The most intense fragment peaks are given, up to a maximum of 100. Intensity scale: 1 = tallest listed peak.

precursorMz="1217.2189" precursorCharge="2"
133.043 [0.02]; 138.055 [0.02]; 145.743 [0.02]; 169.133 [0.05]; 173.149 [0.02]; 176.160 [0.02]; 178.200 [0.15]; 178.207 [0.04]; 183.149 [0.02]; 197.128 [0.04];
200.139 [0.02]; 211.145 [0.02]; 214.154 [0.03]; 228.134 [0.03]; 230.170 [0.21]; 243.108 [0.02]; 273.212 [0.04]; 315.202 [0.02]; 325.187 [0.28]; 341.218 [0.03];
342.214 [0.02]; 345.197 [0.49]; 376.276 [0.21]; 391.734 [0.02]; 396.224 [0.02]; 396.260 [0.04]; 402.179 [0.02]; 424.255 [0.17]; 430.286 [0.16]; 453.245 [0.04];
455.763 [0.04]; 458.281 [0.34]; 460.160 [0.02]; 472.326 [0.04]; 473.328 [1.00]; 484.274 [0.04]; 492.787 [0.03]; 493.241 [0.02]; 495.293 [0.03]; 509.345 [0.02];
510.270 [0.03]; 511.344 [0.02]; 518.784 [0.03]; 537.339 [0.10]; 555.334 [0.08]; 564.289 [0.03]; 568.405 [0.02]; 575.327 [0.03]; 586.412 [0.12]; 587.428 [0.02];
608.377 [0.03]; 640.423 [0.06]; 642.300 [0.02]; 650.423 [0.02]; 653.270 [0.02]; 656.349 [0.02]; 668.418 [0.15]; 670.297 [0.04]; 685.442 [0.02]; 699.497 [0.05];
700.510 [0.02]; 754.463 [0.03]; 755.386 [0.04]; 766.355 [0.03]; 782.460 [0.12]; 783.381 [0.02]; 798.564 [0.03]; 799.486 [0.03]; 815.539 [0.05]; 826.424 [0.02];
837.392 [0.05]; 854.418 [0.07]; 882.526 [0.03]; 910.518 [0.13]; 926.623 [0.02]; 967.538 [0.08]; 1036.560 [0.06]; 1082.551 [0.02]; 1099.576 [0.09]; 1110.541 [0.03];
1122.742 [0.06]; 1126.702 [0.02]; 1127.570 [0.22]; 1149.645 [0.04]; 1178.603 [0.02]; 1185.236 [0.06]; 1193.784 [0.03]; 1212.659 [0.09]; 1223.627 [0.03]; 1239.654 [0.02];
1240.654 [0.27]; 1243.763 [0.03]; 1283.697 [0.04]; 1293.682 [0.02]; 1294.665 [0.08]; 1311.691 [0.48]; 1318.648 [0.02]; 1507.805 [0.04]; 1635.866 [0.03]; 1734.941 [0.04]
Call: (tmt)-DIPLNQGC(cam)LAPVQVIIPK(tmt)
ID confidence: 0.99
Next best: none
Theoretical neutral mass: 2432.4231 Da; Precursor error: +0.1 ppm; Explained intensity: 80%; From protein: 5-oxoprolinase (Oplah, Q8K010); Position in protein: 1046-1063; Species: Mus musculus; Observed mass: 2432.423 Da; Residues the ladder does not order: P11-V12
Peaks accounted for:
m/z 376.276: y1
m/z 473.328: y2
m/z 586.412: y3
m/z 699.497: y4
m/z 798.564: y5
m/z 926.623: y6
m/z 1122.742: y8
m/z 1193.784: y9
m/z 345.197: b1
m/z 458.281: b2
m/z 555.334: b3
m/z 668.418: b4
m/z 782.460: b5
m/z 910.518: b6
m/z 967.538: b7
m/z 1127.570: b8
m/z 1240.654: b9
m/z 1311.691: b10
m/z 1507.805: b12
m/z 1635.866: b13
m/z 1734.941: b14
m/z 568.405: y3-H2O
m/z 1110.541: b8-NH3
m/z 1223.627: b9-NH3
m/z 1293.682: b10-H2O
m/z 1294.665: b10-NH3
m/z 430.286: a2
m/z 640.423: a4
m/z 754.463: a5
m/z 882.526: a6
m/z 1099.576: a8
m/z 1212.659: a9
m/z 1283.697: a10
m/z 169.133: int PV-CO
m/z 183.149: int IP-CO
m/z 197.128: int PV
m/z 200.139: int LN-CO
m/z 211.145: int IP
m/z 228.134: int LN
m/z 243.108: int NQ
m/z 325.187: int PLN
m/z 341.218: int QVI
m/z 396.224: int APVQ
m/z 402.179: int GC(cam)LA
m/z 424.255: int PVQV
m/z 453.245: int PLNQ
m/z 460.160: int NQGC(cam)
m/z 510.270: int PLNQG
m/z 537.339: int PVQVI
m/z 650.423: int PVQVII
m/z 670.297: int PLNQGC(cam)
m/z 133.043: Imm-C(cam)
m/z 230.170: tag ion

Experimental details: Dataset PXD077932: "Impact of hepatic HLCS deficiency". Derived from Mus musculus. Sample details: run type: fraction series; material: liver; genotype: Hlcs floxed; time: 24 h fasted; tmt mix: eGFP-injected control and iCre-injected Hlcs liver knockout; fraction: 11. The peptides result from digestion with trypsin. Instrument: Orbitrap Fusion Lumos, HCD.